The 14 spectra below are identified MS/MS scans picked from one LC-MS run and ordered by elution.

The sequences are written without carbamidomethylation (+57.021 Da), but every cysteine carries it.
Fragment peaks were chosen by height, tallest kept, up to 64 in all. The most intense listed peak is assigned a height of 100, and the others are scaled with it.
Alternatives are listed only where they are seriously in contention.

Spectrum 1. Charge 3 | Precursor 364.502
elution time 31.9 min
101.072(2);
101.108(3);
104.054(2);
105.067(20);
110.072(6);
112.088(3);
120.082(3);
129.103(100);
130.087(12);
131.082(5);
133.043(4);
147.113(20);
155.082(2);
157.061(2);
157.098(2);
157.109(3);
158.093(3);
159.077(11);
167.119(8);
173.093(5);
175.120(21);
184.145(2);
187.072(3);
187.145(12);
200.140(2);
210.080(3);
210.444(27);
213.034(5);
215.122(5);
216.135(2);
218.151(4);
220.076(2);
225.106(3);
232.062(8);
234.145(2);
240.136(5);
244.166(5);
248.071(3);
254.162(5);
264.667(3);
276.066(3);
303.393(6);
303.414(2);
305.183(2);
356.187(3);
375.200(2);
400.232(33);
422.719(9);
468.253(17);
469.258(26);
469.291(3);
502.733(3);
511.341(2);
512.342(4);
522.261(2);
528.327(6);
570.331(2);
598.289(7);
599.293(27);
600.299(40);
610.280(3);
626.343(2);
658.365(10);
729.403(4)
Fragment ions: {"y1 +K": 147.113, "y2 +P": 244.166, "y6": 658.365, "y7 +A": 729.403, "y8++ +D": 422.719, "y9++ +C": 502.733, "b2 +SC": 248.071, "y1-H2O": 129.103, "y1-NH3": 130.087, "y3-H2O++": 157.098, "y4-H2O": 469.291, "a2": 220.076, "K immonium": 101.108, "R-NH3 immonium": 112.088, "C(cam) immonium": 133.043}
First choice: SCDAGNRSPK, 90%
PTMs: only the fixed ones; Elemental formula: C41H70N16O17S; Calculated mass: 1090.4826 Da; Intensity explained: 33%; Neutral mass: 1090.484 Da; Residues whose order the peaks leave open: G5-S8

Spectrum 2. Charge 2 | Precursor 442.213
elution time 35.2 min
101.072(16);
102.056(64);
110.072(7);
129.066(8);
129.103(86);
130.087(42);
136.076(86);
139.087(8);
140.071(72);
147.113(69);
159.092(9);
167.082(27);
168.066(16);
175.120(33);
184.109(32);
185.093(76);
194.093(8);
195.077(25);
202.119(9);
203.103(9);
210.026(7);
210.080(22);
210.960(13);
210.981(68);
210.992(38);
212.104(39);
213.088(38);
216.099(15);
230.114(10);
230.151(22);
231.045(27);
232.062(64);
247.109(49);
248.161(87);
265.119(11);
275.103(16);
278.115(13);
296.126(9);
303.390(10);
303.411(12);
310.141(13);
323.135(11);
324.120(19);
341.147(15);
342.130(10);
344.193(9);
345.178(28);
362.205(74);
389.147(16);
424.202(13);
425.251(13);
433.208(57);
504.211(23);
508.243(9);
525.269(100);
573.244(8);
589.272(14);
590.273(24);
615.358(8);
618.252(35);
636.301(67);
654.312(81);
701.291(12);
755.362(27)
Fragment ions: {"y1 +K": 147.113, "y2 +T": 248.161, "y3 +N": 362.205, "y4 +Y": 525.269, "y5 +E": 654.312, "y6 +T": 755.362, "b2 +QT": 230.114, "y1-H2O": 129.103, "y1-NH3": 130.087, "y2-H2O": 230.151, "y3-H2O": 344.193, "y3-NH3": 345.178, "y4-NH3": 508.243, "y5-H2O": 636.301, "b2-H2O": 212.104, "b2-NH3": 213.088, "b3-H2O": 341.147, "b3-NH3": 342.130, "b4-H2O": 504.211, "b5-H2O": 618.252, "a1": 101.072, "a2": 202.119, "precursor-H2O++": 433.208, "int(NT)": 216.099, "int(YN)": 278.115, "E immonium": 102.056, "Y immonium": 136.076}
First choice: QTEYNTK, 99%
PTMs: none; Elemental formula: C37H58N10O15; Calculated mass: 882.4083 Da; Intensity explained: 58%; Neutral mass: 882.411 Da; Residues whose order the peaks leave open: none

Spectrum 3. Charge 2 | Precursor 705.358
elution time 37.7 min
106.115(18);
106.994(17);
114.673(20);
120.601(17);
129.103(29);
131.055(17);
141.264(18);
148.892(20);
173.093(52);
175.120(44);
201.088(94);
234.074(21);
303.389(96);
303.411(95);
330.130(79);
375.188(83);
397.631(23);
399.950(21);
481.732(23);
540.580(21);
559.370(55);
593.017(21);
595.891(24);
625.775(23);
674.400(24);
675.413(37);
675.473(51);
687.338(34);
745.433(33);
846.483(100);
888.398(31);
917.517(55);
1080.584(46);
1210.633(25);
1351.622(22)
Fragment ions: {"y1 +R": 175.120, "y4 +KQK": 559.370, "y5 +D": 674.400, "y6 +A": 745.433, "y7 +T": 846.483, "y8 +A": 917.517, "y9 +Y": 1080.584, "b2 +AE": 201.088, "b3 +E": 330.130, "a2": 173.093}
First choice: AEEYATADKQKR, 99%
PTMs: none; Elemental formula: C59H96N18O22; Calculated mass: 1408.6947 Da; Intensity explained: 42%; Neutral mass: 1408.701 Da; Residues whose order the peaks leave open: A1-E2, K9-K11

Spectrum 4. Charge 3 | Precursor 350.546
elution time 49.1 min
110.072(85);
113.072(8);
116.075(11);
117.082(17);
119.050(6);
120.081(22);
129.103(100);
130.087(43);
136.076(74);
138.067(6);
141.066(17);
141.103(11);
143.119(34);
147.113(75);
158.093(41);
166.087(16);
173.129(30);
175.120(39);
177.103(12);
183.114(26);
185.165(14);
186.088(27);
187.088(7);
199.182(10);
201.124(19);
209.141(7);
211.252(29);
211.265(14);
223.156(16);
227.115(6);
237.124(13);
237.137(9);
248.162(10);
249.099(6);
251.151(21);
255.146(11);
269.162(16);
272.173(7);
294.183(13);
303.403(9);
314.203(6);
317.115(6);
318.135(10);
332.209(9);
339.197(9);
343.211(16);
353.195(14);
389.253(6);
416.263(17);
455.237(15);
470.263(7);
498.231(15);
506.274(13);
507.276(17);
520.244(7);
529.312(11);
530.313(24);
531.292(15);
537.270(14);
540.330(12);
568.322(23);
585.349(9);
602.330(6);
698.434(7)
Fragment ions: {"y1 +K": 147.113, "y3++ +VV": 173.129, "b4": 455.237, "b5 +L": 568.322, "b6++ +H": 353.195, "y1-H2O": 129.103, "y1-NH3": 130.087, "b2-NH3": 227.115, "a5": 540.330, "H immonium": 110.072}
First choice: SRPNLHVVK, 95%
PTMs: none; Elemental formula: C46H80N16O12; Calculated mass: 1048.6142 Da; Intensity explained: 33%; Neutral mass: 1048.616 Da; Residues whose order the peaks leave open: S1-N4

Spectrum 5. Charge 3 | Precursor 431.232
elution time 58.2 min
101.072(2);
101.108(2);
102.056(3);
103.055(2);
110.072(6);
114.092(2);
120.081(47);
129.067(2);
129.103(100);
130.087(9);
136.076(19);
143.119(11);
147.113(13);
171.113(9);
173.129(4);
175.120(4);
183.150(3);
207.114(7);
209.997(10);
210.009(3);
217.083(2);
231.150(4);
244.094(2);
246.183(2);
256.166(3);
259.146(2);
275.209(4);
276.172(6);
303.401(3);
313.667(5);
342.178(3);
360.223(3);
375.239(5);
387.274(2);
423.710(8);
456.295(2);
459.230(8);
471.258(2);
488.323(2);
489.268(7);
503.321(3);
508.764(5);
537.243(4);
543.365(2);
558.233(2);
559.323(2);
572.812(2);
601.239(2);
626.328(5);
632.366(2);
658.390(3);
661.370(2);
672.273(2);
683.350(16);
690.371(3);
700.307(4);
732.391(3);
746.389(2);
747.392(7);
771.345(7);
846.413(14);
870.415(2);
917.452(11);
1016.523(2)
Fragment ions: {"y1 +K": 147.113, "y2 +V": 246.183, "y3 +N": 360.223, "y4 +E": 489.268, "y5 +H": 626.328, "y5++": 313.667, "y6 +G": 683.350, "y6++": 342.178, "y7 +Y": 846.413, "y7++": 423.710, "y8 +A": 917.452, "y8++": 459.230, "y9 +V": 1016.523, "y9++": 508.764, "y10++ +K": 572.812, "b2 +FK": 276.172, "b3 +V": 375.239, "y1-H2O": 129.103, "y1-NH3": 130.087, "y4-H2O": 471.258, "b2-NH3": 259.146, "int(VA-CO)": 143.119, "int(VA)": 171.113, "int(EN)": 244.094, "K immonium": 101.108, "E immonium": 102.056, "H immonium": 110.072, "F immonium": 120.081, "Y immonium": 136.076}
First choice: FKVAYGHENVK, 99%
PTMs: none; Elemental formula: C60H90N16O16; Calculated mass: 1290.6721 Da; Intensity explained: 75%; Neutral mass: 1290.674 Da; Residues whose order the peaks leave open: none

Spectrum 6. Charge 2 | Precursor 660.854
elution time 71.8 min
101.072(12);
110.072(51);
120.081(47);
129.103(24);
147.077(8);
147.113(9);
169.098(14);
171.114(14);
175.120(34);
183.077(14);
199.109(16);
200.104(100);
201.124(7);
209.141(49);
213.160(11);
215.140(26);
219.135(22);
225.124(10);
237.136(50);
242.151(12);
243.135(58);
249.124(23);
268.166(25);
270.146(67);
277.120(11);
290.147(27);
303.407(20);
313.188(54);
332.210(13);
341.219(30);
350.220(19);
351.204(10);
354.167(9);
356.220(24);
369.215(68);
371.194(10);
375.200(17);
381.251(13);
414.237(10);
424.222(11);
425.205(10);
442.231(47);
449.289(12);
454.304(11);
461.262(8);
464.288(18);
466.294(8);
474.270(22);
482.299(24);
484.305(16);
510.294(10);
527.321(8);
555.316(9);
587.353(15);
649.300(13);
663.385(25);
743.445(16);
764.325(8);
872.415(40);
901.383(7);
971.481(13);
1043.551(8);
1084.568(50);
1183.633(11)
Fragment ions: {"y1 +R": 175.120, "y4 +EVA": 474.270, "y8": 872.415, "y9 +V": 971.481, "y10 +I": 1084.568, "y11 +V": 1183.633, "b2 +HV": 237.136, "b3 +I": 350.220, "b4 +V": 449.289, "b8++": 424.222, "b3-H2O": 332.210, "a2": 209.141, "H immonium": 110.072}
First choice: HVIVPDADEVAR, 99%
PTMs: none; Elemental formula: C57H93N17O19; Calculated mass: 1319.6834 Da; Intensity explained: 26%; Neutral mass: 1319.693 Da; Residues whose order the peaks leave open: P5-D8, E9-A11

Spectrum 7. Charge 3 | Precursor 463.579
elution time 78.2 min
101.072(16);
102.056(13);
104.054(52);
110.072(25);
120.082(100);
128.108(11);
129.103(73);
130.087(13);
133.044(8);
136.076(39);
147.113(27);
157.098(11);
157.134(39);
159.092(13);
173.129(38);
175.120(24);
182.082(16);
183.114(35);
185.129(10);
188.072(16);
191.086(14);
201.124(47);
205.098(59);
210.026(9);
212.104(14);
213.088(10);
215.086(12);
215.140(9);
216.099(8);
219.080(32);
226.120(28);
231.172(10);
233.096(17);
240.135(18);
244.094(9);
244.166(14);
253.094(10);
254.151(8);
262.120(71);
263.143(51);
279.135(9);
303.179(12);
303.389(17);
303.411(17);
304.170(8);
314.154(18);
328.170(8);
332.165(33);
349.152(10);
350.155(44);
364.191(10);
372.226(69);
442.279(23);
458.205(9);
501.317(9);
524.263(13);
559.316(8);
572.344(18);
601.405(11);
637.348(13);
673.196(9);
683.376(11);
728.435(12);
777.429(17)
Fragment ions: {"y1 +K": 147.113, "y3 +PQ": 372.226, "y5 +SL": 572.344, "y10+++": 364.191, "b2 +AI": 185.129, "y1-H2O": 129.103, "y1-NH3": 130.087, "y6-NH3": 683.376, "a2": 157.134, "int(EGG)": 244.094, "int(GGF)": 262.120, "Q immonium": 101.072, "E immonium": 102.056, "F immonium": 120.082}
First choice: AINEGGFQSLPQK, 90%
PTMs: none; Elemental formula: C61H97N17O20; Calculated mass: 1387.7096 Da; Intensity explained: 33%; Neutral mass: 1387.715 Da; Residues whose order the peaks leave open: A1-I2, E4-Q8, S9-L10, P11-Q12

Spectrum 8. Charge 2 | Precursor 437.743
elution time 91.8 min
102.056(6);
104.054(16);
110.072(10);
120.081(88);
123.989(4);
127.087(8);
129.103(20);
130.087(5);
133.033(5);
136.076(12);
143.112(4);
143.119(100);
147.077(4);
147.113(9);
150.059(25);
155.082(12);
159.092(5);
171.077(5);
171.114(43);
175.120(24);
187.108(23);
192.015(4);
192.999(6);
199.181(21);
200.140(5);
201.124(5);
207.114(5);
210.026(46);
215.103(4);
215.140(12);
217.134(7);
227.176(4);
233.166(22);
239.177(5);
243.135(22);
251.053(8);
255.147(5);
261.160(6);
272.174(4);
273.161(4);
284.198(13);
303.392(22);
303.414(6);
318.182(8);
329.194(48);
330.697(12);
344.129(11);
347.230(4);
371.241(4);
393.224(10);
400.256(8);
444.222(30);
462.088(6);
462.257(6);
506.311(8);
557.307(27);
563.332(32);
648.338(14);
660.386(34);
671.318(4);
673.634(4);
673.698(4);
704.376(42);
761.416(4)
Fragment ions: {"y1 +R": 175.120, "y2 +P": 272.174, "y3 +G": 329.194, "y4 +D": 444.222, "y5 +L": 557.307, "y6 +F": 704.376, "b2 +GL": 171.114, "b3 +F": 318.182, "y2-NH3": 255.147, "a2": 143.119, "int(GP-CO)": 127.087, "int(GP)": 155.082, "int(LF-CO)": 233.166, "int(LF)": 261.160, "F immonium": 120.081}
First choice: GLFLDGPR, 99%
PTMs: none; Elemental formula: C40H63N11O11; Calculated mass: 873.4709 Da; Intensity explained: 47%; Neutral mass: 873.471 Da; Residues whose order the peaks leave open: G1-L2

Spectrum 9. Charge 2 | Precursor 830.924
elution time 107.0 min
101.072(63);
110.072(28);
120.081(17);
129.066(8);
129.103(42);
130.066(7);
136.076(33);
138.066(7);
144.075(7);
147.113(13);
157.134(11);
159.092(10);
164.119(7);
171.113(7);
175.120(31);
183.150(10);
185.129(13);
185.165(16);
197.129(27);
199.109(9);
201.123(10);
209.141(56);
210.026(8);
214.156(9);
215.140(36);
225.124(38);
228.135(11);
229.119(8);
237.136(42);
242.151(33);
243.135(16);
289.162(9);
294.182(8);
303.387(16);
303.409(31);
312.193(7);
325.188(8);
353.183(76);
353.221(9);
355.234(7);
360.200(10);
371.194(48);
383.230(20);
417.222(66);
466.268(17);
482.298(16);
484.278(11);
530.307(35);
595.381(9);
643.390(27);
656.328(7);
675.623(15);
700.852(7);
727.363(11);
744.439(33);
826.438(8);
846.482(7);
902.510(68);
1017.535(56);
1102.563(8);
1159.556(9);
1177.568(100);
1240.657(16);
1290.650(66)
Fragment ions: {"y1 +R": 175.120, "y2 +N": 289.162, "y3 +A": 360.200, "y4 +G": 417.222, "y5 +L": 530.307, "y6 +L": 643.390, "y7 +T": 744.439, "y9 +GT": 902.510, "y10 +D": 1017.535, "y11 +C": 1177.568, "y12 +L": 1290.650, "b2 +EL": 243.135, "b3 +Q": 371.194, "b4 +L": 484.278, "y11-H2O": 1159.556, "y13-H2O++": 700.852, "b2-H2O": 225.124, "b3-H2O": 353.183, "b4-H2O": 466.268, "a2": 215.140, "int(GA)": 129.066, "int(LG)": 171.113, "int(LQ-CO)": 214.156, "int(LQ)": 242.151, "int(LQL)": 355.234, "Q immonium": 101.072}
First choice: ELQLCDGTTLLGANR, 99%
PTMs: only the fixed ones; Elemental formula: C68H117N21O25S; Calculated mass: 1659.8250 Da; Intensity explained: 60%; Neutral mass: 1659.833 Da; Residues whose order the peaks leave open: E1-L2, G7-T8

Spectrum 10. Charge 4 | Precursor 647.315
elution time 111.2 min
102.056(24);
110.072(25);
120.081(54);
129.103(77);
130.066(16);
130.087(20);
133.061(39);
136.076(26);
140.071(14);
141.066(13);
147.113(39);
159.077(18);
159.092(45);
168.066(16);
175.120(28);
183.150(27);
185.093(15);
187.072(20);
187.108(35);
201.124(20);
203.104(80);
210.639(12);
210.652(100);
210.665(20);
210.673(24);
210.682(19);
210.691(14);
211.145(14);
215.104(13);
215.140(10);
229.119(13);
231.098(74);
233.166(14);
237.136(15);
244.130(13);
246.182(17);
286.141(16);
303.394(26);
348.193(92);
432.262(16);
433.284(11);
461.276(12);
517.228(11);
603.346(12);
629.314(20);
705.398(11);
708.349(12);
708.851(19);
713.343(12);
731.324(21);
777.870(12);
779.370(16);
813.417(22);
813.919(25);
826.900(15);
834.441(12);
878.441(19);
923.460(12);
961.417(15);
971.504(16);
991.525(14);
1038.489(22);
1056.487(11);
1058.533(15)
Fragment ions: {"y1 +K": 147.113, "y2 +V": 246.182, "y3 +W": 432.262, "y6 +SSV": 705.398, "y7 +E": 834.441, "y8 +H": 971.504, "y9 +S": 1058.533, "y12++ +DEL": 708.349, "y14++ +PL": 813.417, "b2 +TE": 231.098, "b9": 961.417, "y1-H2O": 129.103, "y1-NH3": 130.087, "a2": 203.104, "E immonium": 102.056, "H immonium": 110.072, "W immonium": 159.092, "y12++ 13C": 708.851, "y14++ 13C": 813.919}
First choice: TEVDKDSGEPLDELSHESSVWVK, 90%
PTMs: none; Elemental formula: C111H172N28O43; Calculated mass: 2585.2133 Da; Intensity explained: 37%; Neutral mass: 2585.231 Da; Residues whose order the peaks leave open: T1-E2, V3-E9, P10-L11, D12-L14, S18-V20

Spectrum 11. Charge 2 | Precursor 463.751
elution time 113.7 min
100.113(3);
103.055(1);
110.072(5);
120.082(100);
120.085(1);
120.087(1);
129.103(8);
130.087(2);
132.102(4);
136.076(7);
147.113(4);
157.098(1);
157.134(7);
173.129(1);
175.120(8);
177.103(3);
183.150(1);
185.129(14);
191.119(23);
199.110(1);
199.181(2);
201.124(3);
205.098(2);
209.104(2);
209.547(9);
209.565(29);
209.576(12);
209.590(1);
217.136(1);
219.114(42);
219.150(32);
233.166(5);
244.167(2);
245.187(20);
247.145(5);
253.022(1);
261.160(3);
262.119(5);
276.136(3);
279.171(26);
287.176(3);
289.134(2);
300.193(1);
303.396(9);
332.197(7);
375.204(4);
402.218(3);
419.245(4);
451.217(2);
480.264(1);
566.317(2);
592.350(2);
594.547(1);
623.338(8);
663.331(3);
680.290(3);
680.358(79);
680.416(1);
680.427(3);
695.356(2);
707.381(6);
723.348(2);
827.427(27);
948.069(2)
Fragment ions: {"y1 +R": 175.120, "y3 +LM": 419.245, "y4 +F": 566.317, "y5 +G": 623.338, "y6 +G": 680.358, "y7 +F": 827.427, "b2 +VF": 247.145, "y2-NH3": 289.134, "y3-NH3": 402.218, "y6-NH3": 663.331, "a2": 219.150, "int(FG-CO)": 177.103, "int(FG)": 205.098, "int(FL-CO)": 233.166, "int(FL)": 261.160, "int(FGG)": 262.119, "int(GGFL)": 375.204, "F immonium": 120.082}
First choice: VFGGFLMR, 99%
PTMs: none; Elemental formula: C44H67N11O9S; Calculated mass: 925.4844 Da; Intensity explained: 51%; Neutral mass: 925.487 Da; Residues whose order the peaks leave open: L6-M7

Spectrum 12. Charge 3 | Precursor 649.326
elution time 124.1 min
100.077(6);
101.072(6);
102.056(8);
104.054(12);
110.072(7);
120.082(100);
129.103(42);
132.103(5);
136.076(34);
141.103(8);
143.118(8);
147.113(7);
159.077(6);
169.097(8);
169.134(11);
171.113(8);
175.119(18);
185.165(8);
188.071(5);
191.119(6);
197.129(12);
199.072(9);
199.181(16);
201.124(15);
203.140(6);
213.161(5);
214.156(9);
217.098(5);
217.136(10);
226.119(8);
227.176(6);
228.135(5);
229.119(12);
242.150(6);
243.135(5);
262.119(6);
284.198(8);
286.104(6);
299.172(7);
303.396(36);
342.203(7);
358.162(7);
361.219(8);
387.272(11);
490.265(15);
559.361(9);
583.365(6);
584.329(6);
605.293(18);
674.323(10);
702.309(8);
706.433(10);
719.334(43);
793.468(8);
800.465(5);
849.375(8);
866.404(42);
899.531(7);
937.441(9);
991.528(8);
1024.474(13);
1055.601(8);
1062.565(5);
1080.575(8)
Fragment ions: {"y1 +R": 175.119, "y3 +SV": 361.219, "y4 +E": 490.265, "y5 +D": 605.293, "y6 +N": 719.334, "y7 +F": 866.404, "y8 +A": 937.441, "y9 +S": 1024.474, "b5": 559.361, "b6 +F": 706.433, "b7 +S": 793.468, "b10 +ESA": 1080.575, "y6-NH3": 702.309, "y7-NH3": 849.375, "b9-H2O": 991.528, "b10-H2O": 1062.565, "int(LG-CO)": 143.118, "int(SA)": 159.077, "int(LG)": 171.113, "int(FN)": 262.119, "int(LGL)": 284.198, "E immonium": 102.056, "F immonium": 120.082}
First choice: KFLGLFSESAFNDESVR, 90%
PTMs: none; Elemental formula: C88H132N22O28; Calculated mass: 1944.9581 Da; Intensity explained: 48%; Neutral mass: 1944.956 Da; Residues whose order the peaks leave open: K1-L5, S15-V16

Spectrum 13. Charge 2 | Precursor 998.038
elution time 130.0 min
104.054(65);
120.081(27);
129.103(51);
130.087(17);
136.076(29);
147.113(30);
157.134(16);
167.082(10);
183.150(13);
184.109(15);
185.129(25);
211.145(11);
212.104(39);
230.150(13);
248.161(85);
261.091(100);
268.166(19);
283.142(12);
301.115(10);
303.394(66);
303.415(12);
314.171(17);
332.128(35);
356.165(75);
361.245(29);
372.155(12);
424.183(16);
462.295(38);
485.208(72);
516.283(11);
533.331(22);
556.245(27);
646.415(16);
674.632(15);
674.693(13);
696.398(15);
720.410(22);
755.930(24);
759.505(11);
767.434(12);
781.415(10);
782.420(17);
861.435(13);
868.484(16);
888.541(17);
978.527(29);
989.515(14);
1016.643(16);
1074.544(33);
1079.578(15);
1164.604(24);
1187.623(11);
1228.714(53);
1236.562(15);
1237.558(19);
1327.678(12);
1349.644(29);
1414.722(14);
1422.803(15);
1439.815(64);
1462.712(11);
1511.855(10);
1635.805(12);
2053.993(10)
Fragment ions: {"y1 +K": 147.113, "y2 +T": 248.161, "y3 +I": 361.245, "y4 +T": 462.295, "y5 +A": 533.331, "y6 +L": 646.415, "y7 +L": 759.505, "y8 +E": 888.541, "y9 +K": 1016.643, "y11 +PD": 1228.714, "y13 +PN": 1439.815, "y13++": 720.410, "y14++ +A": 755.930, "b3 +(-17.03)-QIM": 356.165, "b4 +E": 485.208, "b5 +A": 556.245, "b11": 1236.562, "b12 +L": 1349.644, "y1-H2O": 129.103, "y1-NH3": 130.087, "y2-H2O": 230.150, "precursor-NH3++": 989.515, "int(LA-CO)": 157.134, "int(PN-CO)": 184.109, "int(LA)": 185.129, "int(PN)": 212.104, "int(ME)": 261.091, "int(APN)": 283.142, "int(MEA)": 332.128, "int(PNPD)": 424.183, "int(PDKELL)": 696.398, "M immonium": 104.054, "b11 13C": 1237.558}
First choice: (-17.03)-QIMEAPNPDKELLATITK, 90%
PTMs: cyclisation to pyroglutamate on the N-terminus; Elemental formula: C88H147N21O29S; Calculated mass: 1994.0394 Da; Intensity explained: 68%; Neutral mass: 1994.061 Da; Residues whose order the peaks leave open: Q1-M3, P6-N7, P8-D9

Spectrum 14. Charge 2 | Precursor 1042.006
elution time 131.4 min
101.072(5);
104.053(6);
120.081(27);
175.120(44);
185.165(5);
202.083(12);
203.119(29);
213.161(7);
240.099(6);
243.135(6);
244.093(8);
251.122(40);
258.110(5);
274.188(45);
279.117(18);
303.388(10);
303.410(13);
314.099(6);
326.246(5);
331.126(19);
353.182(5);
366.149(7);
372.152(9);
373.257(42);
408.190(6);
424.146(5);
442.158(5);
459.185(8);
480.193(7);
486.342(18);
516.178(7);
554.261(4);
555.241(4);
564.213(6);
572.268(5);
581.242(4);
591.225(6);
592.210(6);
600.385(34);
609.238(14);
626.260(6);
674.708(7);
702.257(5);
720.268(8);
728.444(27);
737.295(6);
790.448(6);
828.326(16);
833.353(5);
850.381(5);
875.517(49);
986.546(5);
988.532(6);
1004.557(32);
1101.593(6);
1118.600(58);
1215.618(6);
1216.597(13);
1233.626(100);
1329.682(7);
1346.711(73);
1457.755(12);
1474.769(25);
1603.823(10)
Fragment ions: {"y1 +R": 175.120, "y2 +V": 274.188, "y3 +V": 373.257, "y4 +L": 486.342, "y5 +N": 600.385, "y6 +Q": 728.444, "y7 +F": 875.517, "y8 +E": 1004.557, "y9 +N": 1118.600, "y10 +D": 1233.626, "y11 +L": 1346.711, "y12 +Q": 1474.769, "y13 +E": 1603.823, "b2 +FM": 279.117, "b3 +S": 366.149, "b4 +N": 480.193, "b5 +E": 609.238, "b6 +Q": 737.295, "b7 +L": 850.381, "y8-H2O": 986.546, "y10-H2O": 1215.618, "y10-NH3": 1216.597, "y11-NH3": 1329.682, "y12-NH3": 1457.755, "b5-H2O": 591.225, "b5-NH3": 592.210, "b6-NH3": 720.268, "b7-NH3": 833.353, "a2": 251.122, "a5": 581.242, "int(LV-CO)": 185.165, "int(SN)": 202.083, "int(LV)": 213.161, "int(EQ-H2O)": 240.099, "int(NE)": 244.093, "int(EQ)": 258.110, "int(SNE)": 331.126, "int(NEQ)": 372.152, "int(SNEQ)": 459.185, "Q immonium": 101.072, "M immonium": 104.053, "F immonium": 120.081}
First choice: FMSNEQLDNEFQNLVVR, 99%
PTMs: none; Elemental formula: C90H139N25O30S; Calculated mass: 2081.9840 Da; Intensity explained: 83%; Neutral mass: 2081.997 Da; Residues whose order the peaks leave open: F1-M2

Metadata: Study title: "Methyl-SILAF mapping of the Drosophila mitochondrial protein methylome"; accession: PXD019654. This sample is of Drosophila melanogaster origin. Digested with trypsin. Acquired with HCD fragmentation.